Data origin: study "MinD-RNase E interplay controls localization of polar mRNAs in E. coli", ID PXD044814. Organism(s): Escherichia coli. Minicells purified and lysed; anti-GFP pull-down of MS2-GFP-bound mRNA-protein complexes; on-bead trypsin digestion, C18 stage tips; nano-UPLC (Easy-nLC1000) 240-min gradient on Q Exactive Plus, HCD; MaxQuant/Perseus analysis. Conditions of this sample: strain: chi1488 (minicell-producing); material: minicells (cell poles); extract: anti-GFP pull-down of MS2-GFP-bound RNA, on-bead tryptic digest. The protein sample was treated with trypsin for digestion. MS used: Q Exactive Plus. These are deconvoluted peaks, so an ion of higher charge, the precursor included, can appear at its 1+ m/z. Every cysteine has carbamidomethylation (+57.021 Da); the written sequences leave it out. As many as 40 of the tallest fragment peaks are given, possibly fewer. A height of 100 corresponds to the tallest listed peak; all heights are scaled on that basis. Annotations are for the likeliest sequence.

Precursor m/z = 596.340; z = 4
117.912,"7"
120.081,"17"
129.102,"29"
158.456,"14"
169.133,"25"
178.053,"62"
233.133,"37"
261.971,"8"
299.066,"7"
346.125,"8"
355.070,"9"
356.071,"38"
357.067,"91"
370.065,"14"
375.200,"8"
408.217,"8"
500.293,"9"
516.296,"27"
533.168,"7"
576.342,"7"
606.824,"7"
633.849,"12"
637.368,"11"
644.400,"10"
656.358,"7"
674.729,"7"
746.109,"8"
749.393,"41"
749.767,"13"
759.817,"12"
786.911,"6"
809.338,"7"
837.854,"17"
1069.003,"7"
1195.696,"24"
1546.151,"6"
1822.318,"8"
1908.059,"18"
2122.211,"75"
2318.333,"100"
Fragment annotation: a2 at 233.133, y10++ at 500.293, y4 at 516.296, b11-H2O++ at 633.849, y5 at 644.400, y12 at 1195.696, y18 at 1908.059, y20 at 2122.211
Shortlist:
1) M(+15.99)LTLLNRTDIPVAGGAVKPLMR 90%
PTMs: oxidation on M1
Chemical formula: C104H184N30O29S2
Monoisotopic mass: 2381.3287 Da
Intensity explained: 25%
Bonds covered: 6 of 21
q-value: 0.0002
Protein's organism: Escherichia coli
Neutral mass: 2381.331 Da
Residues whose order the peaks leave open: M1-L2, T3-L4, L5-I10, P11-V12, A13-V17, P19-R22